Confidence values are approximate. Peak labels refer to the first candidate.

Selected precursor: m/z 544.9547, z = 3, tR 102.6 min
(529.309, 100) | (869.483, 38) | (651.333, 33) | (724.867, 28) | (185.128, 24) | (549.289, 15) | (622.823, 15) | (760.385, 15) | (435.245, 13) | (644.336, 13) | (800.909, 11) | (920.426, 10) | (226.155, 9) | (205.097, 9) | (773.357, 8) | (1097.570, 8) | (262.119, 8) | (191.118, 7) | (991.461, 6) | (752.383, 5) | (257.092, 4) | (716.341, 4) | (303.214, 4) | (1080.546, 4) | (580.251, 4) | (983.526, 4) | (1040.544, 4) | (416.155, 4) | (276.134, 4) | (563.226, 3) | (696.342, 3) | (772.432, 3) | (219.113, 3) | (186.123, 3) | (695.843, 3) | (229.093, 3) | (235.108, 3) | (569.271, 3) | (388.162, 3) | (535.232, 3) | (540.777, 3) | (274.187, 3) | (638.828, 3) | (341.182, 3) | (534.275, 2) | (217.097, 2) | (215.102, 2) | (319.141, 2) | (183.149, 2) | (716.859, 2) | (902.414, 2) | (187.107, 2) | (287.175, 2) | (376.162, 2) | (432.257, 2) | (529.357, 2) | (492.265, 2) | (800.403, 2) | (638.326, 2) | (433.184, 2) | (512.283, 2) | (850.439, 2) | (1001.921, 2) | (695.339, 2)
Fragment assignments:
- 185.128: b2
- 191.118: internal AF-CO
- 205.097: internal FG
- 219.113: internal AF
- 226.155: internal PK
- 229.093: internal GGN
- 262.119: internal GFG
- 274.187: y2
- 276.134: internal AFG
- 319.141: internal GFGG
- 341.182: internal PKD
- 376.162: internal FGGN
- 432.257: y4
- 435.245: y8++
- 492.265: y9++
- 512.283: y5-NH3
- 529.309: y5
- 540.777: y11-NH3++
- 549.289: y11++
- 622.823: y12++
- 644.336: y6
- 651.333: y13++
- 724.867: y14++
- 760.385: y15++
- 772.432: y7
- 869.483: y8
- 983.526: y9
- 1040.544: y10
- 1080.546: y11-NH3
- 1097.570: y11
Best hit: IAFGFGGNPKDPSAVR (0.99)
Mass error: +0.2 ppm; Intensity explained: 76%; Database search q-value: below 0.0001; From protein: Sulfide-quinone reductase (CT1087, Q8KDG3); Location: 144-159; Neutral mass: 1631.842 Da; Order taken from the database: S13-A14, V15-R16

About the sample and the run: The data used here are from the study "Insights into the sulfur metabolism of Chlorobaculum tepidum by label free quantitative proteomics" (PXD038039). The biological material was derived from Chlorobaculum tepidum TLS. Sample details: material: whole cell lysate; time: 40 hours post incubation. Digestion enzyme: trypsin. Ions fragmented via HCD.